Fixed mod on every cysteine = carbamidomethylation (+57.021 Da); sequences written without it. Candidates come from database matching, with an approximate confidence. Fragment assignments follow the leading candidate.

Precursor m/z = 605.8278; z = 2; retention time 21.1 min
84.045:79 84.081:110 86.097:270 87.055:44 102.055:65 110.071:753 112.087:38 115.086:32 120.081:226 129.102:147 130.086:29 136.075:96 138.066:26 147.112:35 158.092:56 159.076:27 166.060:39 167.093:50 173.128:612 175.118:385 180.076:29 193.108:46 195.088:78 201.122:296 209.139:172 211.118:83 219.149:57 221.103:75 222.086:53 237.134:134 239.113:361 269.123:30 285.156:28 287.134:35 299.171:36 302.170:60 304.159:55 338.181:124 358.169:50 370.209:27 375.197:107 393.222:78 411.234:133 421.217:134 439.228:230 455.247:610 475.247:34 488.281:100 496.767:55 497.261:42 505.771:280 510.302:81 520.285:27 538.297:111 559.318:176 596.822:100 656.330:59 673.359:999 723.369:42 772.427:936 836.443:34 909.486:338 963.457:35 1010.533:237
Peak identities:
| m/z | ion |
|---|---|
| 175.118 | y1 +R |
| 304.159 | y2 +E |
| 375.197 | y3 +A |
| 488.281 | y4 +L |
| 559.318 | y5 +A |
| 673.359 | y6 +N |
| 772.427 | y7 +V |
| 909.486 | y8 +H |
| 455.247 | y8(2+) |
| 1010.533 | y9 +T |
| 505.771 | y9(2+) |
| 201.122 | b2 +SL |
| 302.170 | b3 +T |
| 439.228 | b4 +H |
| 538.297 | b5 +V |
| 723.369 | b7 +NA |
| 158.092 | y1-17 |
| 287.134 | y2-17 |
| 358.169 | y3-17 |
| 656.330 | y6-17 |
| 496.767 | y9-18(2+) |
| 497.261 | y9-17(2+) |
| 421.217 | b4-18 |
| 520.285 | b5-18 |
| 173.128 | a2 |
| 411.234 | a4 |
| 510.302 | a5 |
| 596.822 | precursor-18(2+) |
| 209.139 | int. HV-28 |
| 211.118 | int. TH-28 |
| 221.103 | int. TH-18 |
| 237.134 | int. HV |
| 239.113 | int. TH |
| 285.156 | int. VNA |
| 299.171 | int. NAL |
| 338.181 | int. THV |
| 370.209 | int. NALA |
| 84.045 | E-18 immonium |
| 86.097 | L/I immonium |
| 87.055 | N immonium |
| 102.055 | E immonium |
| 110.071 | H immonium |
| 112.087 | R-17 immonium |
Sequence: SLTHVNALAER (prob. 0.90)
Calculated monoisotopic mass: 1209.6466 Da | Precursor error: -4.6 ppm | Protein: Bicarbonate transporter-like transmembrane domain-containing protein (PTTT1_LOCUS30024, A0A8J9TQ35) | Protein positions: 323-333 | Protein's organism: Phaeodactylum tricornutum | Residues the ladder does not order: S1-L2

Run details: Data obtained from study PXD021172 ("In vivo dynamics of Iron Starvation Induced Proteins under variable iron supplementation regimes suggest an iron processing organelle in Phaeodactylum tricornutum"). Species: Phaeodactylum tricornutum. Recorded for this sample: material: cells. The protease here was trypsin. Data were collected on Q Exactive Plus.